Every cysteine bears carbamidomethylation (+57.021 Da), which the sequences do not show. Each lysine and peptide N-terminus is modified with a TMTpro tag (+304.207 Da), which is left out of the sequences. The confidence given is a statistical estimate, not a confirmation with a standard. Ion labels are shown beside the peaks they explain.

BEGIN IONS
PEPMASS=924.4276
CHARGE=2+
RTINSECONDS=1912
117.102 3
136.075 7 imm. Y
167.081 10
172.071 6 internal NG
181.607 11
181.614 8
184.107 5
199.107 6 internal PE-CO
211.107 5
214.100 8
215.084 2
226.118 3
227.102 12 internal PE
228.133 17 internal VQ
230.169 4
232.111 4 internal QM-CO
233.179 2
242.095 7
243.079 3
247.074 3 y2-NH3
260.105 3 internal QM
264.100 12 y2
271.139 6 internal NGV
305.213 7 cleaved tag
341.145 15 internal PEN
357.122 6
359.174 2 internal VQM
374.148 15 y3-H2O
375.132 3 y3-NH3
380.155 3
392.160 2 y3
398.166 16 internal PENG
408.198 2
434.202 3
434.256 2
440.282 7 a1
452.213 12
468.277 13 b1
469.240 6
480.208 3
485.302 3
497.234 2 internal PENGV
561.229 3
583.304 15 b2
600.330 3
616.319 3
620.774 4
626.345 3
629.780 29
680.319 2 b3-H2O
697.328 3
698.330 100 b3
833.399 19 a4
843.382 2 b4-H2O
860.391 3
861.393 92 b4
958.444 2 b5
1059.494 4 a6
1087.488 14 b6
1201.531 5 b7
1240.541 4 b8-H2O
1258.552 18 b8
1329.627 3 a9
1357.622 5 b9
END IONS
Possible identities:
#1 YDDYPENGVVQMN	0.99
Theoretical neutral mass: 1846.8368 Da | Precursor error: +2.1 ppm | Intensity explained: 73% | Cleavages seen: 11 of 12 | Source protein: E3 ubiquitin-protein ligase UHRF1 (UHRF1, Q96T88) | Organism: Homo sapiens | Peptide ends: one end was not made by the enzyme | Order not fixed by the main ion series: M12-N13

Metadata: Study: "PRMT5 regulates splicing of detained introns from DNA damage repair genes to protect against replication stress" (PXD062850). Sample species: Homo sapiens. Recorded for this sample: material: Merkel cell carcinoma cells. Digestion protease: trypsin. The fragmentation method was HCD, and the measurements were made on Orbitrap Eclipse.